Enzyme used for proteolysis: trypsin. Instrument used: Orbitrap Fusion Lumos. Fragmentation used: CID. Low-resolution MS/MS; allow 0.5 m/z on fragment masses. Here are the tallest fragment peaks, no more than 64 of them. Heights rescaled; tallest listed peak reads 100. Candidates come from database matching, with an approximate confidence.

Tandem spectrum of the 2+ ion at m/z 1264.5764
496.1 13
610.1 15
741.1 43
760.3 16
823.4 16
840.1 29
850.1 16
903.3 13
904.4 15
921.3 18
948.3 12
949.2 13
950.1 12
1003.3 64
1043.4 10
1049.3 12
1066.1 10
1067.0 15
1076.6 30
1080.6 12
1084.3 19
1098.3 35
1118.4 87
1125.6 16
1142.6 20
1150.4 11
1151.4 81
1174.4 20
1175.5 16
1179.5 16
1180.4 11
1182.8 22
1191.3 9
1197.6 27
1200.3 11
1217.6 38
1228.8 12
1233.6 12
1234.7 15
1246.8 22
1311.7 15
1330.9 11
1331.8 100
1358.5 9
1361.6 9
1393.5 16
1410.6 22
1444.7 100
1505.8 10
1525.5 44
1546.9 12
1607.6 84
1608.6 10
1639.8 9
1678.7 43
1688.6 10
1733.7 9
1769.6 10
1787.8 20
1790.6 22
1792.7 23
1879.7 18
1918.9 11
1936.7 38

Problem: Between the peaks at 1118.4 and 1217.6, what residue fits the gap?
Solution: They sit 99.2 apart, and that matches valine (V) (residue mass 99.1).

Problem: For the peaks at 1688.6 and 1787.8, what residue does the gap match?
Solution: The step is 99.2; valine (V) has residue mass 99.1 and matches it.

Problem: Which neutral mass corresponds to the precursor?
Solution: 2527.138 Da, which is the difference m/z − 1.00728 multiplied by 2.

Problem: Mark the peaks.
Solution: 496.1 -> y3, 610.1 -> y4, 741.1 -> y5, 840.1 -> y6 or y13++, 850.1 -> b8, 903.3 -> b9-H2O, 904.4 -> b9-NH3, 921.3 -> b9, 1003.3 -> y7, 1084.3 -> b10, 1118.4 -> y8, 1179.5 -> b11-H2O, 1197.6 -> b11, 1217.6 -> y9, 1311.7 -> b12, 1331.8 -> y10, 1393.5 -> b13-NH3, 1410.6 -> b13, 1444.7 -> y11, 1525.5 -> b14, 1607.6 -> y12, 1608.6 -> y12 isotope, 1678.7 -> y13, 1688.6 -> b15, 1769.6 -> b16-H2O, 1787.8 -> b16, 1792.7 -> y14, 1879.7 -> y15, 1918.9 -> b17 or y16-H2O, 1936.7 -> y16

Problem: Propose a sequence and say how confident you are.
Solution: YPTETGSNAYLNVDYVMNYWK (99%)

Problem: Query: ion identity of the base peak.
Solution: Peak m/z 1331.8 -> y10: the last 10 residues (NVDYVMNYWK), charge 1+.

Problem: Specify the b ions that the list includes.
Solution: b8, b9, b10, b11, b12, b13, b14, b15 and b16.

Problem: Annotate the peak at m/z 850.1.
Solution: m/z 850.1 is assigned as b8, that is, the first 8 residues (YPTETGSN), charge 1+.

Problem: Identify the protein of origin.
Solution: Acidic mammalian chitinase (Chia, Q91XA9), residues 231 to 251 (not unique: other genes encoding it, 1).